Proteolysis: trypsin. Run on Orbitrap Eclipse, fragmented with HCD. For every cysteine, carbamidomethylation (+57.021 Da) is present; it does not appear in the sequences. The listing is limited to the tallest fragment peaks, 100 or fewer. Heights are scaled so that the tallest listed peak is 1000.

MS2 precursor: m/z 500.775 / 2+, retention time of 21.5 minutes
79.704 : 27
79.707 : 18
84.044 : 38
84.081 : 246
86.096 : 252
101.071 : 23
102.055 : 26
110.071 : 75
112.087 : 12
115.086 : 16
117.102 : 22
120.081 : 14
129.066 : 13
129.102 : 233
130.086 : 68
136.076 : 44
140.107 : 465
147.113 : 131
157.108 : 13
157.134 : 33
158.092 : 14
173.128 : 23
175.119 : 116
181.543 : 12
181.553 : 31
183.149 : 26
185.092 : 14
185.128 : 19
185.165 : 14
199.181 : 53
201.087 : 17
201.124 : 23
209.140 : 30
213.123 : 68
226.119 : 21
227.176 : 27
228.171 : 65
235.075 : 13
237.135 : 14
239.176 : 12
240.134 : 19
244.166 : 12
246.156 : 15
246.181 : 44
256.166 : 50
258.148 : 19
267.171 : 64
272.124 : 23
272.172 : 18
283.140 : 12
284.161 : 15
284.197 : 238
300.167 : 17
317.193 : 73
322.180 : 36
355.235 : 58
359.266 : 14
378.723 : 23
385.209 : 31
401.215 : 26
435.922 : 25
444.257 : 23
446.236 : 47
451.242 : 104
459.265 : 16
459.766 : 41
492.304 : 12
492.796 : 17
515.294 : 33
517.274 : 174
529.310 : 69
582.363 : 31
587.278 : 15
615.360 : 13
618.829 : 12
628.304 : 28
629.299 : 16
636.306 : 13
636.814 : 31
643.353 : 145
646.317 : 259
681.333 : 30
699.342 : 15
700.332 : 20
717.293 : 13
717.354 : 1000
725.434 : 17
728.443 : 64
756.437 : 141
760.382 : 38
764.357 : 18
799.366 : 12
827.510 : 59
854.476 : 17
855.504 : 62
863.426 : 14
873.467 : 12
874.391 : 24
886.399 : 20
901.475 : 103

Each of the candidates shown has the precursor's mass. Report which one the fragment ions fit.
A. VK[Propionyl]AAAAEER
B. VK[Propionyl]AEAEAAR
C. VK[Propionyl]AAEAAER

B fits best.

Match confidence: 90%
Explained peaks:
84.044 → imm(E-H2O)
102.055 → imm(E)
112.087 → imm(R-NH3)
157.108 → y1-H2O
158.092 → y1-NH3
175.119 → y1
246.156 → y2
267.171 → b2-NH3
272.124 → AEA internal
284.197 → b2
300.167 → y3-NH3
317.193 → y3
355.235 → b3
385.209 → K[Propionyl]AE internal
446.236 → y4
451.242 → y8++
517.274 → y5
628.304 → y6-H2O
646.317 → y6
699.342 → y7-H2O
700.332 → y7-NH3
717.354 → y7
901.475 → y8